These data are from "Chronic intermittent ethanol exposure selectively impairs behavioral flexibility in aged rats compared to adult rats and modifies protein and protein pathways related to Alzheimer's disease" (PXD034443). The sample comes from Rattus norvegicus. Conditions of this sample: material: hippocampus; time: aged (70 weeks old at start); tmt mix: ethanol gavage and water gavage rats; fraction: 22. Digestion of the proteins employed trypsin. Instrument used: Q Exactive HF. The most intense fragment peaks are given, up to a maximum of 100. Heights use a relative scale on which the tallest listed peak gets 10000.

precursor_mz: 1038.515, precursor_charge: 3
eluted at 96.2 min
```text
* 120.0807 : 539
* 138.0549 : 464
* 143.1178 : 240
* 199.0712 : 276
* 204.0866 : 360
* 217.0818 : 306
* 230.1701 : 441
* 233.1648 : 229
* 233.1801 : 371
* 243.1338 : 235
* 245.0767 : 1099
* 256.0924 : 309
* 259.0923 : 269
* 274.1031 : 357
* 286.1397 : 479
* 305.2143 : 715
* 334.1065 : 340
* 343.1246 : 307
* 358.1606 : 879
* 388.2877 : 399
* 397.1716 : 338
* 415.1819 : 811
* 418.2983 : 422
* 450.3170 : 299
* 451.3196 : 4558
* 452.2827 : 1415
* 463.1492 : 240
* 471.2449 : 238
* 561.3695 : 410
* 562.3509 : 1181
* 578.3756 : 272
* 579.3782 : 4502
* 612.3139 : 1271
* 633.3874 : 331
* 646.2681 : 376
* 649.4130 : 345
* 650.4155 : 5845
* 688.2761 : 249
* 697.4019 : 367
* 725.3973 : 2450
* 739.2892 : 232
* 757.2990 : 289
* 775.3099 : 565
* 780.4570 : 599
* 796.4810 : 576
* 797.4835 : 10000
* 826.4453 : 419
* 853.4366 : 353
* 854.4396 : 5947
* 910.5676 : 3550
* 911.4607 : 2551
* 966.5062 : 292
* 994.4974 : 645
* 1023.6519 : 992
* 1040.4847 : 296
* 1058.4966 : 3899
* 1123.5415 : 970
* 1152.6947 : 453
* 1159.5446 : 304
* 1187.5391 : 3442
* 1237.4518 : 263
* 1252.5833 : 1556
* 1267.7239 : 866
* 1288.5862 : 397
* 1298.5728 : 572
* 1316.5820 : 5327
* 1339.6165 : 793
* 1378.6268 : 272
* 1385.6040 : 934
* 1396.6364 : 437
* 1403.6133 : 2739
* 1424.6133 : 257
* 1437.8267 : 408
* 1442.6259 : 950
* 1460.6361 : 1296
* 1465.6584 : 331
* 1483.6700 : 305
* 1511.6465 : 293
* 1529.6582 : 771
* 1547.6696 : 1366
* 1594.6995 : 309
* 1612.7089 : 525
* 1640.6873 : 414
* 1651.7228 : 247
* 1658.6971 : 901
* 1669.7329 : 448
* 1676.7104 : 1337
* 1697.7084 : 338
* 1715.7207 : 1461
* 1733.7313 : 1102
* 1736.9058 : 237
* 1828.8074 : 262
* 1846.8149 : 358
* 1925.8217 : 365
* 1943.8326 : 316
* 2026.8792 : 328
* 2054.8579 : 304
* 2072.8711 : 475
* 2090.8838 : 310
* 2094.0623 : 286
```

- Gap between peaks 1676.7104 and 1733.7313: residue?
  The spacing of 57.0209 matches glycine (G), whose residue mass is 57.0215.

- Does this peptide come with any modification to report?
  Yes. On the peptide: a TMTpro tag on the N-terminus, carbamidomethylation on C2, oxidation on M6 and a TMTpro tag on K22.

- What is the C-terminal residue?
  K = lysine.

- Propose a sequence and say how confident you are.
  * [TMTpro]-FC[Carbamidomethyl]LEGM[Oxidation]EESGSEGLDELIFAQK[TMTpro], probability 0.99

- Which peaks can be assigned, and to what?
  120.0807: imm(F) | 199.0712: int. ES-H2O | 217.0818: int. ES | 243.1338: int. LE | 245.0767: int. DE | 256.0924: int. ESG-H2O | 259.0923: int. EE | 274.1031: int. ESG | 286.1397: int. GLD | 305.2143: tag ion | 334.1065: int. EGM[Oxidation] | 358.1606: int. LDE | 415.1819: int. EGLD | 451.3196: y1 | 452.2827: b1 | 463.1492: int. EGM[Oxidation]E | 471.2449: int. LDEL | 561.3695: y2-H2O | 562.3509: y2-NH3 | 579.3782: y2 | 612.3139: b2 | 633.3874: y3-NH3 | 650.4155: y3 | 697.4019: a3 | 725.3973: b3 | 780.4570: y4-NH3 | 797.4835: y4 | 826.4453: a4 | 854.4396: b4 | 910.5676: y5 | 911.4607: b5 | 994.4974: b6-CH4SO | 1023.6519: y6 | 1040.4847: b6-H2O | 1058.4966: b6 | 1123.5415: b7-CH4SO | 1152.6947: y7 | 1159.5446: a7 | 1187.5391: b7 | 1252.5833: b8-CH4SO | 1267.7239: y8 | 1288.5862: a8 | 1298.5728: b8-H2O | 1316.5820: b8 | 1339.6165: b9-CH4SO | 1385.6040: b9-H2O | 1396.6364: b10-CH4SO | 1403.6133: b9 | 1437.8267: y10 | 1442.6259: b10-H2O | 1460.6361: b10 | 1483.6700: b11-CH4SO | 1529.6582: b11-H2O | 1547.6696: b11 | 1612.7089: b12-CH4SO | 1658.6971: b12-H2O | 1669.7329: b13-CH4SO | 1676.7104: b12 | 1715.7207: b13-H2O | 1733.7313: b13 | 1828.8074: b14-H2O | 1846.8149: b14 | 1943.8326: b15-H2O | 2026.8792: b16-CH4SO | 2072.8711: b16-H2O | 2090.8838: b16

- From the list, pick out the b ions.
  b1, b2, b3, b4, b5, b6, b7, b8, b9, b10, b11, b12, b13, b14 and b16.

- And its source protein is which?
  Cytosolic non-specific dipeptidase (Cndp2, Q6Q0N1), residues 160 to 181.

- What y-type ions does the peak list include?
  y1, y2, y3, y4, y5, y6, y7, y8 and y10.

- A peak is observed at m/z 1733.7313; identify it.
  The peak at m/z 1733.7313 is b13: the first 13 residues (FCLEGMEESGSEG), charge 1+.